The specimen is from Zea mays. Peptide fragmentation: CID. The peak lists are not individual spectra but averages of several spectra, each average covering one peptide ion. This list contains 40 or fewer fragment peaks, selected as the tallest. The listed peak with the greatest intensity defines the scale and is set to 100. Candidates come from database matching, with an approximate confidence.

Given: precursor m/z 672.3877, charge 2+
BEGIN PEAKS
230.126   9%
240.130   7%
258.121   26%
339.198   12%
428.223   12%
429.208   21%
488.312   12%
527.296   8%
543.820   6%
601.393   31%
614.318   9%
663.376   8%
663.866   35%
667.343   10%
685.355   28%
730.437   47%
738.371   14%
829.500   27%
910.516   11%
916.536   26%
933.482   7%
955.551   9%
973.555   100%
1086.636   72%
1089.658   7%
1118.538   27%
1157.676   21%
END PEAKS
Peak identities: a2 at 230.126 | b2 at 258.121 | b4 at 428.223 | y4 at 488.312 | y10^2 at 543.820 | y5 at 601.393 | b6 at 614.318 | p-H2O^2 at 663.376 | p-NH3^2 at 663.866 | y6 at 730.437 | y7 at 829.500 | y8 at 916.536 | y9-H2O at 955.551 | y9 at 973.555 | y10 at 1086.636 | y11 at 1157.676
Proposed peptide: WALGSVEILLSR (prob. 0.99)
Mods: none | Elemental formula: C62H102N16O17 | Calculated mass: 1342.7609 Da | Intensity explained: 75% | Backbone bonds with an ion: 8 of 11 | Order not shown by the fragments: L9-R12